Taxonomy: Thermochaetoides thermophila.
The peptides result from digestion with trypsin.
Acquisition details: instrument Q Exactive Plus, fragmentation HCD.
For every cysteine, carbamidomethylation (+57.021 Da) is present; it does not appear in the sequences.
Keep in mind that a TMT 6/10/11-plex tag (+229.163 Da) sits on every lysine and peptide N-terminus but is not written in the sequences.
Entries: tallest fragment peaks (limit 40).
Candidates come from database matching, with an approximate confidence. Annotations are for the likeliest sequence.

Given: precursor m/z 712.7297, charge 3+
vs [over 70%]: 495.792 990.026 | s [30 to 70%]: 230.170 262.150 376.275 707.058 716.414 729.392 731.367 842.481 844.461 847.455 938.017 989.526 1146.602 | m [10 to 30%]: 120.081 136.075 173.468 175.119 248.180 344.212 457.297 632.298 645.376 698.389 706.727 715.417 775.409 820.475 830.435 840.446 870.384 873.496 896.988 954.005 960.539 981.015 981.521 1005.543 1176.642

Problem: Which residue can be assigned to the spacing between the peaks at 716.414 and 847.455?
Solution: gap=131.041; residue=methionine (M); residue mass=131.040

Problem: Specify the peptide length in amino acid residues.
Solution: It has 15 residues.

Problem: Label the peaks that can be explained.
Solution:
175.12: y1
262.15: y2
495.79: y6 2+
1176.64: y8
840.45: y13 2+
896.99: y14 2+
344.21: b1
457.30: b2
645.38: b4
716.41: b5
847.46: b6
960.54: b7
1146.60: b9
873.50: b12 2+
938.02: b13 2+
706.73: prec-H2O 3+
707.06: prec-NH3 3+
715.42: internal DLKE
230.17: tag ion

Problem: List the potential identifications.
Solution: NLTSAMIADLKEESR
Match probability: 0.99